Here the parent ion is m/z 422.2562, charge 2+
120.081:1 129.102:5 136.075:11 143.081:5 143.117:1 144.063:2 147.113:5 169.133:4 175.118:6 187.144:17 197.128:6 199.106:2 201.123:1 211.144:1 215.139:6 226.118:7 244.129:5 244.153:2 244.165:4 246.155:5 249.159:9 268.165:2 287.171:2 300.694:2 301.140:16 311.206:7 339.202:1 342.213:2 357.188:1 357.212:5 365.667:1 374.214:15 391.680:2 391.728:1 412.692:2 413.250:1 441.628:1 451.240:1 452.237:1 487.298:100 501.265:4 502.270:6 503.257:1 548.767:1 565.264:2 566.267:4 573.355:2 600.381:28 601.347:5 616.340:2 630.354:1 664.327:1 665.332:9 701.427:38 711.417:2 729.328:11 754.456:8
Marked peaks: 175.118 -> y1, 246.155 -> y2, 374.214 -> y3, 487.298 -> y4, 244.153 -> y4^2, 600.381 -> y5, 300.694 -> y5^2, 701.427 -> y6, 143.081 -> b2, 244.129 -> b3, 357.212 -> b4, 357.188 -> y3-NH3, 342.213 -> y6-H2O^2, 754.456 -> y7-H2O, 226.118 -> b3-H2O, 339.202 -> b4-H2O, 413.250 -> prec-H2O^2, 187.144 -> internal-TI-CO, 197.128 -> internal-TI-H2O, 215.139 -> internal-TI
First choice: AATIIQAR
Match probability: 0.99
Mods: none; Formula: C36H66N12O11; Precursor mass error: +0.5 ppm; Matched intensity: 66%

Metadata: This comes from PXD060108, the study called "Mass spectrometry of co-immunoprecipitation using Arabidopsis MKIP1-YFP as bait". Derived from Arabidopsis thaliana. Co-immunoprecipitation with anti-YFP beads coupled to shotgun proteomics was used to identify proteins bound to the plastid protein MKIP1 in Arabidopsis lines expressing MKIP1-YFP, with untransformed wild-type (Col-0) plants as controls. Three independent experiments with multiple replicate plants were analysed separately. Recorded for this sample: strain: Col-0; extract: anti-YFP co-immunoprecipitate. The enzyme used for digestion was trypsin. Note that the instrument was Q Exactive. Fragment peaks have been charge-reduced to 1+ wherever their charge could be determined.